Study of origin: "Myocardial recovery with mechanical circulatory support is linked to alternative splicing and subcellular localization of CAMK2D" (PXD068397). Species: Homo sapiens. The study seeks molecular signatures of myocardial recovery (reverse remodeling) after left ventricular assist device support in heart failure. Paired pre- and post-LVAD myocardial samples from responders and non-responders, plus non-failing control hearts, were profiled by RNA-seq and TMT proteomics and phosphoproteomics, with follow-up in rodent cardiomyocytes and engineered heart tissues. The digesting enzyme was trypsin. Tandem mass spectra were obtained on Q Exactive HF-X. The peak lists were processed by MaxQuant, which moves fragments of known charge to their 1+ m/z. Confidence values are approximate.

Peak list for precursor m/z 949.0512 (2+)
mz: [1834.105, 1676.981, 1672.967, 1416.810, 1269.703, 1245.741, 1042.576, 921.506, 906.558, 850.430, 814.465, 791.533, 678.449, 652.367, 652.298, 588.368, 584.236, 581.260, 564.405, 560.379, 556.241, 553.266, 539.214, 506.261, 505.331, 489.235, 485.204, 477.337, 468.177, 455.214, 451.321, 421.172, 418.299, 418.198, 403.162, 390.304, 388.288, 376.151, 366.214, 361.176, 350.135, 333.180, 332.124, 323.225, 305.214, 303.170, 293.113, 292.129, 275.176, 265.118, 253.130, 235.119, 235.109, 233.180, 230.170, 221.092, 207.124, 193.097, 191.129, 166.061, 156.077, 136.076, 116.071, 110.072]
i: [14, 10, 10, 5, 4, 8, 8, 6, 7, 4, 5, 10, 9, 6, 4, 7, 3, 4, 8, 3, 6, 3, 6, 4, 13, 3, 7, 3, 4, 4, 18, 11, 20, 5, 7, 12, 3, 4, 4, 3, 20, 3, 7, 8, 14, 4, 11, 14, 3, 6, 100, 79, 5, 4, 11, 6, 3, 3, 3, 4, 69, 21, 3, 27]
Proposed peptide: (tmtpro)-ISM(ox)PEIDLNLK(tmtpro)
ID confidence: secure
PTMs: a TMTpro tag on the N-terminus, oxidation on M3 and a TMTpro tag on K11; Mass error: -0.5 ppm; Bond coverage: 8 of 10; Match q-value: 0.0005; From protein: Neuroblast differentiation-associated protein AHNAK (AHNAK, Q09666); Organism: Homo sapiens; Order not shown by the fragments: P4-I6
Annotation:
  305.214 whole tag
  390.304 a_1
  418.299 b_1
  451.321 y_1
  477.337 a_2
  505.331 b_2
  564.405 y_2
  588.368 b_3-CH4SO
  652.367 b_3
  678.449 y_3
  791.533 y_4
  814.465 b_5-CH4SO
  906.558 y_5
  1042.576 b_7-CH4SO
  1245.741 y_8
  1269.703 b_9-CH4SO